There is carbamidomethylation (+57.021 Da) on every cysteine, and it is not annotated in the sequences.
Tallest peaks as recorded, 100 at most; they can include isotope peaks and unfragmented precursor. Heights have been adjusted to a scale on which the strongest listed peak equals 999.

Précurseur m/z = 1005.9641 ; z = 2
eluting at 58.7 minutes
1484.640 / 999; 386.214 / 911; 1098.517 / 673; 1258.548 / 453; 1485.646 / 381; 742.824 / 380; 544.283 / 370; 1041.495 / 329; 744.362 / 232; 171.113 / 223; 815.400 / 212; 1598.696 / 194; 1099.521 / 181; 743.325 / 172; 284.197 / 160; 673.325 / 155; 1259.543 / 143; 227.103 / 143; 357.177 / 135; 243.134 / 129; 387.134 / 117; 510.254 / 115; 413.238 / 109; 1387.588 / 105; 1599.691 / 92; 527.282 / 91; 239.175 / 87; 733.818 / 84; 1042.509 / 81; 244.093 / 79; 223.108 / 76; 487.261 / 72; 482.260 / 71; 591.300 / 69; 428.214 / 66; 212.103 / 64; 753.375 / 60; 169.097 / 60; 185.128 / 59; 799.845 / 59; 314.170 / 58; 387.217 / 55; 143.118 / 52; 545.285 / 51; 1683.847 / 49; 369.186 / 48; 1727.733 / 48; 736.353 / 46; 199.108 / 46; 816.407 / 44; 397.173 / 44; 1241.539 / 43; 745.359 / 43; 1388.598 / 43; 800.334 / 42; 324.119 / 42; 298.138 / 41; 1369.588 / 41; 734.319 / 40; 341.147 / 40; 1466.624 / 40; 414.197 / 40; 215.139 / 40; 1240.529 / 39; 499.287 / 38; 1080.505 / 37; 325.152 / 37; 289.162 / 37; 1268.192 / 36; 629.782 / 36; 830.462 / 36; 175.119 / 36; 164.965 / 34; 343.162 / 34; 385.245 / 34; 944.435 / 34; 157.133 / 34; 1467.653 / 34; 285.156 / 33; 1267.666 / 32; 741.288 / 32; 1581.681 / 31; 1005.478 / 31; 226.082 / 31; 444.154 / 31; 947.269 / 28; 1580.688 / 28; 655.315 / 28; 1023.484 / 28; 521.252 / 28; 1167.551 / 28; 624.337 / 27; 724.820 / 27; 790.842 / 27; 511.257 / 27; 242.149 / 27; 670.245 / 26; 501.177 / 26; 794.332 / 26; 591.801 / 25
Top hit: VALENPECGPEAAEGTPGGR (confidence 99%)
Modified residues: only the fixed ones | Chemical formula: C82H131N25O32S | Bond coverage: 17 of 19 | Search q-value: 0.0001 | From protein: R3H domain-containing protein 4 (R3HDM4, Q96D70) | Position in protein: 2-21 | Organism: Homo sapiens | Precursor neutral mass: 2009.914 Da
Fragment matches: 1484.64: y15, 386.21: y4, 1098.52: y12, 1258.55: y13, 1485.65: y15 13C, 742.82: y15²⁺, 544.28: y6, 1041.50: y11, 744.36: y8, 171.11: b2, 815.40: y9, 1598.70: y16, 1099.52: y12 13C, 743.33: y15²⁺ 13C, 284.20: b3, 673.33: y7, 1259.54: y13 13C, 227.10: PE internal, 357.18: LEN internal, 243.13: LE internal, 387.13: PEC internal, 510.25: b5-NH3, 413.24: b4, 1387.59: y14, 1599.69: y16 13C, 527.28: b5, 733.82: y15-H2O²⁺, 244.09: EN internal, 487.26: y5, 428.21: ALEN internal, 212.10: NP internal, 753.38: b7, 185.13: AL internal, 799.85: y16²⁺, 314.17: ALE internal, 387.22: y4 13C, 143.12: a2, 545.29: y6 13C, 369.19: y4-NH3, 1727.73: y17, 736.35: b7-NH3, 199.11: TP internal, 816.41: y9 13C, 1241.54: y13-H2O 13C, 745.36: y8 13C, 1388.60: y14 13C, 298.14: PEA internal, 1369.59: y14-H2O, 734.32: y15-H2O²⁺ 13C, 341.15: ENP internal, 1466.62: y15-H2O, 215.14: LE-CO internal, 1240.53: y13-H2O, 499.29: a5, 1080.51: y12-H2O, 289.16: y3, 629.78: y13²⁺, 175.12: y1, 385.25: a4, 944.44: y10, 157.13: AL-CO internal, 1467.65: b14, 226.08: EN-H2O internal, 444.15: PECG internal, 655.32: y7-H2O, 1023.48: y11-H2O, 521.25: y11²⁺, 624.34: b6, 790.84: y16-H2O²⁺, 511.26: b5-NH3 13C, 670.25: PECGPE internal, 501.18: NPEC internal

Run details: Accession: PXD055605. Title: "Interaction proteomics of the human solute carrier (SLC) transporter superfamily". Sample from Homo sapiens. Sample conditions: strain: HEK 293 Jump In T-REx; material: cells; genotype: overexpression of strep-HA-tagged SLC15A3; treatment: doxycycline induction; dose: 1 µg/mL doxycycline; time: 24 h induction; medium: high-glucose DMEM with 10% FBS; extract: StrepTactin affinity purification. Enzymatic digestion was performed using trypsin. Spectra were acquired by HCD fragmentation; the instrument was Q Exactive.